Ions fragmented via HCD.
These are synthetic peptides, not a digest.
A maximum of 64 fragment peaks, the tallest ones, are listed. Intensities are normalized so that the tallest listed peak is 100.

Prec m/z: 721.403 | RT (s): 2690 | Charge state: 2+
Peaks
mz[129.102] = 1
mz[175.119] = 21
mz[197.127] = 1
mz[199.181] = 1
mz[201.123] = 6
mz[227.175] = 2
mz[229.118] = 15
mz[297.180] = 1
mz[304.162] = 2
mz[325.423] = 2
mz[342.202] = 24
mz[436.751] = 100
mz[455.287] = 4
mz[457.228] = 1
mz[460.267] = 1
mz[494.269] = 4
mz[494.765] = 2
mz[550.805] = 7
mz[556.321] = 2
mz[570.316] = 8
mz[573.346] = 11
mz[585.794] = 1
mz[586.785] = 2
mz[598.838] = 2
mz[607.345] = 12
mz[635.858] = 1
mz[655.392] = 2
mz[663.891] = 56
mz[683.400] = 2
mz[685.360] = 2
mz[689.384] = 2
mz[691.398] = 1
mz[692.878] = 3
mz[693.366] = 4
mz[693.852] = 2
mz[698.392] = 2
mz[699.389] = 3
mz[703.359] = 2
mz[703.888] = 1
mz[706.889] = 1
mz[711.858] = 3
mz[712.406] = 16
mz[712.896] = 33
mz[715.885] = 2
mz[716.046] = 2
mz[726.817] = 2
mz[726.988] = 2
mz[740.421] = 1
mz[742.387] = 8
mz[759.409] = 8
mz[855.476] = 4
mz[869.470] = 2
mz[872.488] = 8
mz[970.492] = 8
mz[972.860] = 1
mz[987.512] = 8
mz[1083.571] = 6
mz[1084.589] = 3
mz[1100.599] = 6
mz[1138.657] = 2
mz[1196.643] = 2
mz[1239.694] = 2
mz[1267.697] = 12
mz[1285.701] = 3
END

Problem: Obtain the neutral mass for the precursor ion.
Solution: Mass (neutral) 1440.791 Da, computed as (m/z − 1.00728) × 2.

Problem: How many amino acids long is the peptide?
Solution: It contains 12 residues.

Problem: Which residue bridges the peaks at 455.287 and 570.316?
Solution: Observed difference: 115.029. Matching residue: aspartate (D). Residue mass: 115.027.

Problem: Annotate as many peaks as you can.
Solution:
- 175.119: y1
- 199.181: internal-II-CO
- 201.123: a2
- 227.175: internal-II
- 229.118: b2
- 304.162: y2
- 342.202: b3
- 436.751: y7^2+
- 455.287: b4
- 460.267: y3
- 494.269: y8^2+
- 550.805: y9^2+
- 556.321: y4-NH3
- 570.316: b5
- 573.346: y4
- 598.838: y10-NH3^2+
- 607.345: y10^2+
- 663.891: y11^2+
- 683.400: b6
- 685.360: y5-NH3
- 712.406: precursor-H2O^2+
- 712.896: precursor-NH3^2+
- 740.421: b7
- 742.387: y6-NH3
- 759.409: y6
- 855.476: y7-NH3
- 869.470: b8
- 872.488: y7
- 970.492: y8-NH3
- 987.512: y8
- 1083.571: y9-NH3
- 1100.599: y9
- 1138.657: b10
- 1196.643: y10-NH3
- 1239.694: a11
- 1267.697: b11

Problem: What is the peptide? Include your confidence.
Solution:
* DIIIDLGEIRER | almost certain, 99%

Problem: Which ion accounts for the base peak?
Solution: m/z 436.751 is due to y7^2+, that is, the last 7 residues (LGEIRER), charge 2+.